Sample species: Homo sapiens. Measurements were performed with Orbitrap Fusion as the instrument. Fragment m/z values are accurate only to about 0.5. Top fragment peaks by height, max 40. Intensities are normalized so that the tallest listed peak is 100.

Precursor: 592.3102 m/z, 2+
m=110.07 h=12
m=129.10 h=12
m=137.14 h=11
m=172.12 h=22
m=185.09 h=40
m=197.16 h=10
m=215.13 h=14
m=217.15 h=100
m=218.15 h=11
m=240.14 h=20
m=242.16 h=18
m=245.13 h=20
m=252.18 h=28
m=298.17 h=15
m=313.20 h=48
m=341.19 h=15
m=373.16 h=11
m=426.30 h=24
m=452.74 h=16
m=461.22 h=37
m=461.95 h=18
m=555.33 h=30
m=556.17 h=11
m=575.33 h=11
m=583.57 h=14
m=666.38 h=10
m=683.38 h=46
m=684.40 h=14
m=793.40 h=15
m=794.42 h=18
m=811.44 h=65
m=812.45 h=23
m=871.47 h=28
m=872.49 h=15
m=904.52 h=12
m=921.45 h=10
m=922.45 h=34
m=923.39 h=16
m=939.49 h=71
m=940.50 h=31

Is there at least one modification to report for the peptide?
Yes, the peptide carries a heavy SILAC label on R9.

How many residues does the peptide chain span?
Residues: 9.

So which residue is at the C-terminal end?
R, that is, arginine.

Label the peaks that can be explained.
185.09 = y1, 298.17 = y2, 426.30 = y3, 555.33 = y4, 683.38 = y5, 811.44 = y6, 939.49 = y7, 245.13 = b2, 373.16 = b3, 666.38 = y5-NH3, 793.40 = y6-H2O, 794.42 = y6-NH3, 921.45 = y7-H2O, 922.45 = y7-NH3, 461.22 = y7-H2O++, 217.15 = a2, 583.57 = p-H2O++, 556.17 = y4 13C, 684.40 = y5 13C, 812.45 = y6 13C, 923.39 = y7-NH3 13C, 940.50 = y7 13C

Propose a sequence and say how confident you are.
MLQQQEQLR[+10.0083] (0.99)

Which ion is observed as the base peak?
The peak at m/z 217.15 comes from a2, that is, the first 2 residues (ML), charge 1+, minus CO.

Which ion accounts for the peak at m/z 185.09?
The peak at m/z 185.09 belongs to y1, i.e. the last residue (R), charge 1+.

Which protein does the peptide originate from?
Pericentriolar material 1 protein (PCM1, Q15154), residues 286 to 294.